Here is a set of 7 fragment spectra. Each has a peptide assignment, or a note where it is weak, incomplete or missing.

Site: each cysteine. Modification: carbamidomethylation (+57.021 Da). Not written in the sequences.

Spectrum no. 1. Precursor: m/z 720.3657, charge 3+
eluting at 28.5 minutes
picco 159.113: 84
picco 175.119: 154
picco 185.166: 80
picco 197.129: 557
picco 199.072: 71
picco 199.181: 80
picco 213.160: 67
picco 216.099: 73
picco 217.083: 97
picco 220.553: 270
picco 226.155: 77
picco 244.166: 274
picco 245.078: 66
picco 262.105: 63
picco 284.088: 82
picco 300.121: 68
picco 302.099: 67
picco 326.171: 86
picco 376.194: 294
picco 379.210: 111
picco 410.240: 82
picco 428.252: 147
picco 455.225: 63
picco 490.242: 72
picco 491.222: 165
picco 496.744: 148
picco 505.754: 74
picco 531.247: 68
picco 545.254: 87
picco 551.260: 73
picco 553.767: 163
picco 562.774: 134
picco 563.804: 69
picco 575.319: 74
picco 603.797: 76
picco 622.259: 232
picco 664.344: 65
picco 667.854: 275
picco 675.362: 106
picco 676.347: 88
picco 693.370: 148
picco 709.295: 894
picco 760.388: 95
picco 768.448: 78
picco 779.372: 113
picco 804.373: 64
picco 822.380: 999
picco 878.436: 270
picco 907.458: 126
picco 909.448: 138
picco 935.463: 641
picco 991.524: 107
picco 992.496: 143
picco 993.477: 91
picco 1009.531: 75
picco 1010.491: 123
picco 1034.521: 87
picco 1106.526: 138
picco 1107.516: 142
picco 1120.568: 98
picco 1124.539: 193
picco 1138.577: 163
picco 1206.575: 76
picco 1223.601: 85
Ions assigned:
175.119 → y1
667.854 → y11²⁺
197.129 → b2
326.171 → b3
Peptide: VPEAEDLASQMLKGFPRDR
Confidence: unlikely
Alternative assignments: LEEYAAAYRRGGGFQNISR isolated at M+1 (unlikely)
More than one peptide fits the precursor and some of the fragments.

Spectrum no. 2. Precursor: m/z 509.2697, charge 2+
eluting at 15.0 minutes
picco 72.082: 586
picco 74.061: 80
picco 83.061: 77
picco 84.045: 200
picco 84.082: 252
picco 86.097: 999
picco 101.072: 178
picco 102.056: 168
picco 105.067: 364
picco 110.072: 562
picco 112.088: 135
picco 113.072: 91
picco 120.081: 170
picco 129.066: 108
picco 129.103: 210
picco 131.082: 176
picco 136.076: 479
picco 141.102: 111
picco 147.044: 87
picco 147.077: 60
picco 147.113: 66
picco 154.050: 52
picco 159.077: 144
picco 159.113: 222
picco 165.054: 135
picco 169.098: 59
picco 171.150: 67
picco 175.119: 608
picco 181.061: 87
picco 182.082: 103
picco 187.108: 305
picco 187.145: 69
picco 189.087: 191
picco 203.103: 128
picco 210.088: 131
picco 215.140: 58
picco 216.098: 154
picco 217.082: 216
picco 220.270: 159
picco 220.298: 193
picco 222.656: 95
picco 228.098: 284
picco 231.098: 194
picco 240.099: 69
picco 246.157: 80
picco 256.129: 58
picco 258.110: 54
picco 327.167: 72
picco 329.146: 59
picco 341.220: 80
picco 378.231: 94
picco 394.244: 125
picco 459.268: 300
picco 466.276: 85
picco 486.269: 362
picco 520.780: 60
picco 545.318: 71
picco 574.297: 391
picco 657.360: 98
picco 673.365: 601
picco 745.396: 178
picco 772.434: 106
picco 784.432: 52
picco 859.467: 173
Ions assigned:
175.119 → y1
246.157 → y2
459.268 → y4
574.297 → y5
673.365 → y6
772.434 → y7
859.467 → y8
159.077 → b2
228.098 → b3-H2O
327.167 → b4-H2O
131.082 → a2
329.146 → internal-VN[Deamidated]N
72.082 → imm V
112.088 → imm R-NH3
Peptide: ASSVVN[Deamidated]NVAR
Confidence: confident
Alternative assignments: none
Precursor error: -0.2 ppm
Share of listed intensity explained: 31%
Bonds covered: 7 of 9

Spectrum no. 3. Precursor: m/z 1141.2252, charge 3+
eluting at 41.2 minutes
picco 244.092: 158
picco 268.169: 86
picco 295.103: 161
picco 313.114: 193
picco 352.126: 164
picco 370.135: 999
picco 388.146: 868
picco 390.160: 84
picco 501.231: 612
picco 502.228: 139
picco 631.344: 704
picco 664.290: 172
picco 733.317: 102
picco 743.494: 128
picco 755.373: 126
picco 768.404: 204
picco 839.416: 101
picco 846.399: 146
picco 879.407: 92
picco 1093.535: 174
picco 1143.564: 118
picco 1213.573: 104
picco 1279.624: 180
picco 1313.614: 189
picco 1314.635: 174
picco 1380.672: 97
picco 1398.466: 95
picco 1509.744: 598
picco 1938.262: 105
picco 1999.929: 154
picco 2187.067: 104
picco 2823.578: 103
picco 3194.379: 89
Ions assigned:
631.344 → y6
768.404 → y7
1313.614 → y12
1509.744 → y14
755.373 → y14²⁺
1999.929 → y19
1093.535 → y21²⁺
1279.624 → y25²⁺
244.092 → b2
388.146 → b4
501.231 → b5
664.290 → b6
313.114 → b3-H2O
370.135 → b4-H2O
733.317 → b7-H2O
846.399 → b8-H2O
390.160 → internal-SSSQ
Peptide: [Formyl]-QSSGLYSLSSVVSVTSSSQPVTCNVAHPATNTK
Confidence: possible
Alternative assignments: none

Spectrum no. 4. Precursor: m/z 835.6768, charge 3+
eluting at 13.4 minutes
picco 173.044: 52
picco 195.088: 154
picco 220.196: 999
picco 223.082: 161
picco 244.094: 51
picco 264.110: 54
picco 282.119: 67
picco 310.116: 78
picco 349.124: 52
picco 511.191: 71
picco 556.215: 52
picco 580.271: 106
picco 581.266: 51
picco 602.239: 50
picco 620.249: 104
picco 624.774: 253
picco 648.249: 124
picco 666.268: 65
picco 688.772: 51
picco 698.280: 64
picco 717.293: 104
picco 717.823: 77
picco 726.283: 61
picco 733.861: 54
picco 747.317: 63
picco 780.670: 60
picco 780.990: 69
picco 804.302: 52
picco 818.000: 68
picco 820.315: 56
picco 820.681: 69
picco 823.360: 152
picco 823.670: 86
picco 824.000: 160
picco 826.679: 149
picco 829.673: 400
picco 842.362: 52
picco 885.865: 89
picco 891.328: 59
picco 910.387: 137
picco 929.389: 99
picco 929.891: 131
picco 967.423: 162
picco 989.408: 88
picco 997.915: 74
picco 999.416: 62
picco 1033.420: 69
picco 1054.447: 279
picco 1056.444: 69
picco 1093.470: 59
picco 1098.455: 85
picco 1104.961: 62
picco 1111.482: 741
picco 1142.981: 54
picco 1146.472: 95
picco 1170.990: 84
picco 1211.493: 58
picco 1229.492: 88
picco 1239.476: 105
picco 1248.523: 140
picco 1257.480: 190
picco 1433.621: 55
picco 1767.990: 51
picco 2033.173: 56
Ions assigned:
580.271 → y6
823.360 → y8
910.387 → y9
967.423 → y10
1054.447 → y11
1111.482 → y12
1248.523 → y13
624.774 → y13²⁺
1433.621 → y15
842.362 → y17²⁺
885.865 → y18²⁺
929.389 → y19²⁺
997.915 → y20²⁺
1098.455 → y23²⁺
223.082 → b2
310.116 → b3
511.191 → b6
648.249 → b7
1257.480 → b13
726.283 → b15²⁺
1093.470 → y12-H2O
989.408 → y20-NH3²⁺
349.124 → b4-H2O
804.302 → b9-H2O
891.328 → b10-H2O
556.215 → b12-H2O²⁺
1239.476 → b13-H2O
620.249 → b13-H2O²⁺
688.772 → b14-H2O²⁺
717.293 → b15-H2O²⁺
195.088 → a2
282.119 → a3
1229.492 → a13
829.673 → prec-H2O³⁺
929.891 → y19²⁺+i
Peptide: [Formyl]-HGSGSGHSSSYGQHGSGSGWSSSSGR
Confidence: likely
Alternative assignments: HGS[Formyl]GSGHSSSYGQHGSGSGWSSSSGR (unlikely); HGSGS[Formyl]GHSSSYGQHGSGSGWSSSSGR (unlikely)
The doubt is over which residue is modified.

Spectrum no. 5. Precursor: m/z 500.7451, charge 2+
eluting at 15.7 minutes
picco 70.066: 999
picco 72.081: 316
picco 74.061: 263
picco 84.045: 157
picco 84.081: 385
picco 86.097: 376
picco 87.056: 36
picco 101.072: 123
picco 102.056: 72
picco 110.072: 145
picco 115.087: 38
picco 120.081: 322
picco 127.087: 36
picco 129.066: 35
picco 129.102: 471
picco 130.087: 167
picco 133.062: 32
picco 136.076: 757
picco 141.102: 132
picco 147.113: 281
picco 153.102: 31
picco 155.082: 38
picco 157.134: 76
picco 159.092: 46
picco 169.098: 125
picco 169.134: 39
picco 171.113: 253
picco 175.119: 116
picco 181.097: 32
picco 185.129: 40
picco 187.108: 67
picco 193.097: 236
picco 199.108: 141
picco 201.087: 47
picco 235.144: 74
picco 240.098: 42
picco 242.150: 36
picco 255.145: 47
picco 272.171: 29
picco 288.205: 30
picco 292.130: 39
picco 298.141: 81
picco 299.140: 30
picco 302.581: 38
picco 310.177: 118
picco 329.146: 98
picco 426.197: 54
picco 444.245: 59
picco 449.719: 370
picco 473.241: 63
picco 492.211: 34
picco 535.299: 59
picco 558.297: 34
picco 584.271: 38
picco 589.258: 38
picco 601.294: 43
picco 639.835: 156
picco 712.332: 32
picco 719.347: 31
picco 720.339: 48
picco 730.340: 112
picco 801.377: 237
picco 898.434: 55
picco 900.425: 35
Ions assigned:
147.113 → y1
310.177 → y2
473.241 → y3
601.294 → y4
730.340 → y5
801.377 → y6
898.434 → y7
449.719 → y7²⁺
199.108 → b2
129.102 → y1-H2O
130.087 → y1-NH3
584.271 → y4-NH3
712.332 → y5-H2O
181.097 → b2-H2O
74.061 → a1
171.113 → a2
242.150 → a3
141.102 → internal-PA-CO
169.098 → internal-PA
201.087 → internal-AE
292.130 → internal-QY
298.141 → internal-PAE
329.146 → internal-AEQ
426.197 → internal-PAEQ
492.211 → internal-AEQY
589.258 → internal-PAEQY
70.066 → imm P
84.045 → imm E-H2O
84.081 → imm K-NH3
101.072 → imm Q
102.056 → imm E
136.076 → imm Y
Peptide: TPAEQYYK isolated at M+1
Confidence: confident
Alternative assignments: none
Share of listed intensity explained: 68%
Bonds covered: 7 of 7

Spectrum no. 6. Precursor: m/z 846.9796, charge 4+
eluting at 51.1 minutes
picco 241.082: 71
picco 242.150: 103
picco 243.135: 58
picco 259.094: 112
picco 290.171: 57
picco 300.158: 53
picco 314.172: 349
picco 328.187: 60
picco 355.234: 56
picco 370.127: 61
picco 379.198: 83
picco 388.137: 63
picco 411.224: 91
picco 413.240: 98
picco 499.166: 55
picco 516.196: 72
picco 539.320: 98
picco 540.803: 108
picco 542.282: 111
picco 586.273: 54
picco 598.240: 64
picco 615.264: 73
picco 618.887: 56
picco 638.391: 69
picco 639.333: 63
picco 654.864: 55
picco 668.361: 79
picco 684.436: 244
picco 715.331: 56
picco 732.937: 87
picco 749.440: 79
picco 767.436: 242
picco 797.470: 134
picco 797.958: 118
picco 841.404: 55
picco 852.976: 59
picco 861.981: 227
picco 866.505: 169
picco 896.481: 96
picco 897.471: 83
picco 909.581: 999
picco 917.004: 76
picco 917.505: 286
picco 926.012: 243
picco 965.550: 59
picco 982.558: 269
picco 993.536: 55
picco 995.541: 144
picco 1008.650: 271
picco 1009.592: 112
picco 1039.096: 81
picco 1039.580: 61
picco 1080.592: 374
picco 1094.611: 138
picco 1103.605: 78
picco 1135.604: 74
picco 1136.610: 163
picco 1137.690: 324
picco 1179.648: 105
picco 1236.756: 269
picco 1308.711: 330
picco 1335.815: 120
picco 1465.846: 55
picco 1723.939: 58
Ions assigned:
290.171 → y2
684.436 → y6
909.581 → y8
1008.650 → y9
1137.690 → y10
1236.756 → y11
618.887 → y11²⁺
1335.815 → y12
732.937 → y13²⁺
797.470 → y14²⁺
861.981 → y15²⁺
926.012 → y16²⁺
982.558 → y17²⁺
1039.096 → y18²⁺
1103.605 → y19²⁺
314.172 → b3
413.240 → b4
542.282 → b5
767.436 → b7
1080.592 → b10
540.803 → b10²⁺
1179.648 → b11
1308.711 → b12
654.864 → b12²⁺
896.481 → b16²⁺
852.976 → y15-H2O²⁺
917.004 → y16-H2O²⁺
917.505 → y16-NH3²⁺
1094.611 → y19-H2O²⁺
241.082 → internal-EE-H2O
242.150 → internal-LQ
243.135 → internal-LE
259.094 → internal-EE
300.158 → internal-EAV
328.187 → internal-VVE
355.234 → internal-ILQ
370.127 → internal-EEE-H2O
388.137 → internal-EEE
411.224 → internal-PLEA
516.196 → internal-QEEE
639.333 → internal-PLEAVE
Peptide: DVVVEKPLEAVEILQEEEVVEVPKPVVVE[Methyl]K
Confidence: likely
Alternative assignments: DVVVEKPLEAVEILQEEEVVEVPKPVVVEK[Methyl] (unlikely)
The doubt is over which residue is modified.

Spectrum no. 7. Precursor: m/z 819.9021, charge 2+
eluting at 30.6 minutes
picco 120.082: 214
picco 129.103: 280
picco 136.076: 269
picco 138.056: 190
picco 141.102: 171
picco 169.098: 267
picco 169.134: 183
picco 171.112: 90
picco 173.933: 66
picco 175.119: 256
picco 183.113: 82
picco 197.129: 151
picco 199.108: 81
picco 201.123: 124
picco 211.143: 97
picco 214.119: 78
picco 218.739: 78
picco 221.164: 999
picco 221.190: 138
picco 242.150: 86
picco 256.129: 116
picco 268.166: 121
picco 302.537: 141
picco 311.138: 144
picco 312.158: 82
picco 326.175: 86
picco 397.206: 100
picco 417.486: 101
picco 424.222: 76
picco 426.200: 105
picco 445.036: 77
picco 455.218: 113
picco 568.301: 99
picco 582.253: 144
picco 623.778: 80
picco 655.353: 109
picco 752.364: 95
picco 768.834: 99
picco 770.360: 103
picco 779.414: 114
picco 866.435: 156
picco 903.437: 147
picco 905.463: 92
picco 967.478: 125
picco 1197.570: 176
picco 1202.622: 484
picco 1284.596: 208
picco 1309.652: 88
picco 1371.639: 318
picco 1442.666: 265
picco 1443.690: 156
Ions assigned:
175.119 → y1
779.414 → y7
866.435 → y8
967.478 → y9
1197.570 → y11
1284.596 → y12
1371.639 → y13
1442.666 → y14
770.360 → y15²⁺
197.129 → b2
268.166 → b3
424.222 → b5-H2O
169.134 → a2
256.129 → internal-PAS
120.082 → imm F
Peptide: VPASSTT[Formyl]TSASEGIFR
Confidence: possible
Alternative assignments: VPASST[Formyl]TTSASEGIFR (possible)
The doubt is over which residue is modified.

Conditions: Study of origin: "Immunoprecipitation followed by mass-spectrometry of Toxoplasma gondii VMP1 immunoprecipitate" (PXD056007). Origin (species): Toxoplasma gondii RH. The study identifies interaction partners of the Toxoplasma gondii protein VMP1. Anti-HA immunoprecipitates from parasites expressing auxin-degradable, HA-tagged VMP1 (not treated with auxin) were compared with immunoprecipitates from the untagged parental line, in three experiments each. Conditions of this sample: strain: RH TIR1; material: tachyzoites grown in human foreskin fibroblasts; genotype: VMP1 auxin-inducible degron, HA-tagged; treatment: no auxin (IAA); time: 48 h post-infection; extract: anti-HA immunoprecipitate. The digesting enzyme was trypsin. The instrument in this experiment was Q Exactive HF; ions were fragmented by HCD.